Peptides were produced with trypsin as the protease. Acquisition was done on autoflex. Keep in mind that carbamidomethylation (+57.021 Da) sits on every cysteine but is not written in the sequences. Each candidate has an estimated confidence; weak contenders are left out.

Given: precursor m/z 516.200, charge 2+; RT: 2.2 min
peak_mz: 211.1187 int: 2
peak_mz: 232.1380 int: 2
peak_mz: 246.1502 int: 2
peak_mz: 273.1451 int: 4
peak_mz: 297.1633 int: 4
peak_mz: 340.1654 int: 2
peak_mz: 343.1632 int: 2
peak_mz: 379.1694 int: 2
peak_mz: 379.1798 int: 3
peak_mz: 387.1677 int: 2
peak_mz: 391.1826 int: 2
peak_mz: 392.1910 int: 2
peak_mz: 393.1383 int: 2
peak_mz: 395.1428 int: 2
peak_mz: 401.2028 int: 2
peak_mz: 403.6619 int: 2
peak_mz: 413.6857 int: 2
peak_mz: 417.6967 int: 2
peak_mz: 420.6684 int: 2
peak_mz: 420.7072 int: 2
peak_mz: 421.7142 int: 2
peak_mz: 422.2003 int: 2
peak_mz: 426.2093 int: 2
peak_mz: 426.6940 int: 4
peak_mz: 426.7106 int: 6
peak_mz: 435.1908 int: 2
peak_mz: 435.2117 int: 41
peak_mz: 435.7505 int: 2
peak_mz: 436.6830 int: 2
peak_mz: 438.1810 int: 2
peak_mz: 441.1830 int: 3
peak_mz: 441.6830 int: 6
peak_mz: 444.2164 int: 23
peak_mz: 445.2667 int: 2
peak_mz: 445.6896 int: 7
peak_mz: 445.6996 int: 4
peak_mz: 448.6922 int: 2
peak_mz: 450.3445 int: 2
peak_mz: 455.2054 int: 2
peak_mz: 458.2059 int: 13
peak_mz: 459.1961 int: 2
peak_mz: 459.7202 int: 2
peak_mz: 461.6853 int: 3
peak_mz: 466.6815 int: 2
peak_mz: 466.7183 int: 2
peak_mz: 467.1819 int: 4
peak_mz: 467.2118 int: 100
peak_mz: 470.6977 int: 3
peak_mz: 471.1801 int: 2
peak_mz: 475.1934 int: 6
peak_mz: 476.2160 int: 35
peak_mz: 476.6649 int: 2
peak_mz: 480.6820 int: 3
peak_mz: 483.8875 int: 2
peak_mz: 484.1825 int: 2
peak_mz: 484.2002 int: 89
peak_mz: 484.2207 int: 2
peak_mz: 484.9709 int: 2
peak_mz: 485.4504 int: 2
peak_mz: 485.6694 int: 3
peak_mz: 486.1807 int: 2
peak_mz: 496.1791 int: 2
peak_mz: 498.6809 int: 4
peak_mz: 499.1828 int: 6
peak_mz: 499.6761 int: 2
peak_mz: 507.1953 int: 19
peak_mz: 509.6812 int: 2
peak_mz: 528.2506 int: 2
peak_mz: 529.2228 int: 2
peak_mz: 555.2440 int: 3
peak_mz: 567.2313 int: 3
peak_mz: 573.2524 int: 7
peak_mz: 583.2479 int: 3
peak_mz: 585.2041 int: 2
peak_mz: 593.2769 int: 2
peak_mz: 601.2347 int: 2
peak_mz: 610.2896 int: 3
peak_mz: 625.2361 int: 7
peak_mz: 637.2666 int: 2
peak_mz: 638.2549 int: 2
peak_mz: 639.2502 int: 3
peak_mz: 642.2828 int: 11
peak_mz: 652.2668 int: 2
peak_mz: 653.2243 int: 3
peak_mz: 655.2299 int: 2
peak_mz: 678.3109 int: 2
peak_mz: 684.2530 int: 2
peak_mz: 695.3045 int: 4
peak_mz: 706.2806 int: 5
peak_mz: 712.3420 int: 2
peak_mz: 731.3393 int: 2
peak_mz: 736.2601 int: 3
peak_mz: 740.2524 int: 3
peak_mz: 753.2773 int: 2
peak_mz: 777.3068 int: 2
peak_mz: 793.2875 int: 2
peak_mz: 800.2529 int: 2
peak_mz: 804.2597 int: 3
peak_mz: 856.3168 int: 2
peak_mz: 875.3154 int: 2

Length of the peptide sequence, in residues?
The peptide is 8 residues long.

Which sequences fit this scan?
- ARS(ph)EEM(ox)GR	99%

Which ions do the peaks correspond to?
mz,ion
467.2118,prec-H3PO4++
484.2002,prec-CH4SO++
444.2164,y4-CH4SO
507.1953,prec-H2O++
625.2361,a5
706.2806,y6-H3PO4
297.1633,b3-H3PO4
480.6820,y7++
804.2597,y6
653.2243,b5
555.2440,b5-H3PO4
379.1798,y3
736.2601,b6-CH4SO
211.1187,b2-NH3
793.2875,b7-CH4SO
800.2529,b6
426.2093,b4-H3PO4
637.2666,y5
232.1380,y2
395.1428,b3

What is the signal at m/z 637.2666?
m/z 637.2666 is identified as y5, representing the last 5 residues (EEMGR), charge 1+.